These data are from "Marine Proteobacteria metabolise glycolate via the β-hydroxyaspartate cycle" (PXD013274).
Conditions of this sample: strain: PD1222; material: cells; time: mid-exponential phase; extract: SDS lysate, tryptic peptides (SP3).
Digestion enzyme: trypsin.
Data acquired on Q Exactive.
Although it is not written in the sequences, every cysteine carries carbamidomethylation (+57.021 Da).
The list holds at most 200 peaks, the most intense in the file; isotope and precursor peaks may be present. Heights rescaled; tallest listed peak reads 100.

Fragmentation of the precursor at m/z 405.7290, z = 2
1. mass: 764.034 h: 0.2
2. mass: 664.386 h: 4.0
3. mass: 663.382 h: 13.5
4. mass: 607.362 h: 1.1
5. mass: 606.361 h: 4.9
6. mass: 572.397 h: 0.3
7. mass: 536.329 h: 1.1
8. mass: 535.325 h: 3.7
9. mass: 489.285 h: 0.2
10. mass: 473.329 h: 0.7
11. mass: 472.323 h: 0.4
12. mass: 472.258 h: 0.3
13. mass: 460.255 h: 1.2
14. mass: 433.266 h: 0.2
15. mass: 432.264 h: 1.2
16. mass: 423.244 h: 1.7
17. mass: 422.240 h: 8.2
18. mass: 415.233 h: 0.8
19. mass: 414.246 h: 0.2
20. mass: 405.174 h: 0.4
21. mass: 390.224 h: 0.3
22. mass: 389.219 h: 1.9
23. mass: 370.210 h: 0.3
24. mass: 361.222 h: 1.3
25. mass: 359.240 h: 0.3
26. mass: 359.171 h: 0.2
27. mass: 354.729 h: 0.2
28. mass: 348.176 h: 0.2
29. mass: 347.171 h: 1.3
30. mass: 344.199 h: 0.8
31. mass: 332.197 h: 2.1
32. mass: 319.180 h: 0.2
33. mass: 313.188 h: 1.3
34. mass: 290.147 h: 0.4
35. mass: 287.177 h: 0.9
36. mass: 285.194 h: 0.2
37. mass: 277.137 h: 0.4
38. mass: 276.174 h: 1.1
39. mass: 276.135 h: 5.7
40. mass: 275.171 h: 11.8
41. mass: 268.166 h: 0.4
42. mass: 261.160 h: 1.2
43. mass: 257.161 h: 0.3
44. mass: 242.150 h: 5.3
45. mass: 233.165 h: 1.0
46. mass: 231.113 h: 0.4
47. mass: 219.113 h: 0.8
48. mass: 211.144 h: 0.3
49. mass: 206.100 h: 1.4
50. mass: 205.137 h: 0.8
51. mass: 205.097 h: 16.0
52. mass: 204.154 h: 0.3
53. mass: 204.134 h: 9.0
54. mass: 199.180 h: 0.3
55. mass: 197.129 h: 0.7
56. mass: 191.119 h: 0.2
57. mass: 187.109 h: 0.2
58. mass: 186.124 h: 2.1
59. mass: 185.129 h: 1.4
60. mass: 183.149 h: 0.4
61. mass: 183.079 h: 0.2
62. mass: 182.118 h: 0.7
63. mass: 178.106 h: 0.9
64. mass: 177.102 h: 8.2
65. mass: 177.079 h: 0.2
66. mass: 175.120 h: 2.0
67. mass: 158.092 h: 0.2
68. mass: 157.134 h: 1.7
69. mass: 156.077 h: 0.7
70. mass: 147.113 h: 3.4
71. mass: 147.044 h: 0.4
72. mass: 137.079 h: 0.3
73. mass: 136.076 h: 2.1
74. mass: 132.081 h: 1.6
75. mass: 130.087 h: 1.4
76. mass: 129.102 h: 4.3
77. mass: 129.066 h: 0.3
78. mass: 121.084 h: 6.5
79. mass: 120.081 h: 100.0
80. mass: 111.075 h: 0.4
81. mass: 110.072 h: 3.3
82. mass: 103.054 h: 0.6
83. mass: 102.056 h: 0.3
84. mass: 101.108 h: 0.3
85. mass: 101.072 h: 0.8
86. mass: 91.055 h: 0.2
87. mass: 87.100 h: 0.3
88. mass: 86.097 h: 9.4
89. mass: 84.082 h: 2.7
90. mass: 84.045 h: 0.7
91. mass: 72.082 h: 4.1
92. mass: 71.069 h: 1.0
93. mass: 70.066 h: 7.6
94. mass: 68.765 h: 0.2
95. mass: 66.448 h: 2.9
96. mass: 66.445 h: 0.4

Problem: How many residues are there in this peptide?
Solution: It has 8 residues.

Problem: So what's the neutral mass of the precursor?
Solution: It comes to 809.443 Da, via (m/z − 1.00728) × 2.

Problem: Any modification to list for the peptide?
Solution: No modifications to list.

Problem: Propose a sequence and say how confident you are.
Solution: FGALFAGK
Confidence: 99%

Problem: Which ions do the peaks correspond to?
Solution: [(120.081, "F immonium"), (205.097, "b(2)"), (663.382, "y(7)"), (275.171, "y(3)"), (86.097, "L/I immonium"), (204.134, "y(2)"), (422.240, "y(4)"), (177.102, "a(2)"), (121.084, "F immonium 13C"), (276.135, "b(3)"), (242.150, "int(GAL)"), (606.361, "y(6)"), (129.102, "y(1)-H2O"), (664.386, "y(7) 13C"), (535.325, "y(5)"), (147.113, "y(1)"), (84.082, "K-NH3 immonium"), (332.197, "y(7) 2+"), (186.124, "y(2)-H2O"), (389.219, "b(4)"), (423.244, "y(4) 13C"), (157.134, "int(AL-CO)"), (130.087, "y(1)-NH3"), (185.129, "int(AL)"), (206.100, "b(2) 13C"), (361.222, "a(4)"), (261.160, "int(LF)"), (276.174, "y(3) 13C"), (536.329, "y(5) 13C"), (607.362, "y(6) 13C"), (233.165, "int(LF-CO)"), (178.106, "a(2) 13C"), (219.113, "int(FA)"), (101.072, "int(GA-CO)"), (205.137, "y(2) 13C"), (277.137, "b(3) 13C"), (268.166, "y(5) 2+"), (87.100, "L/I immonium 13C"), (129.066, "int(GA)"), (257.161, "y(3)-H2O"), (390.224, "b(4) 13C"), (101.108, "K immonium"), (187.109, "y(2)-NH3"), (191.119, "int(FA-CO)")]

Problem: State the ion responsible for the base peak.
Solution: m/z: 120.081 | Ion: F immonium | Description: the immonium ion of phenylalanine

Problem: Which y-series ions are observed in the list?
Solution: y1, y2, y3, y4, y5, y6 and y7.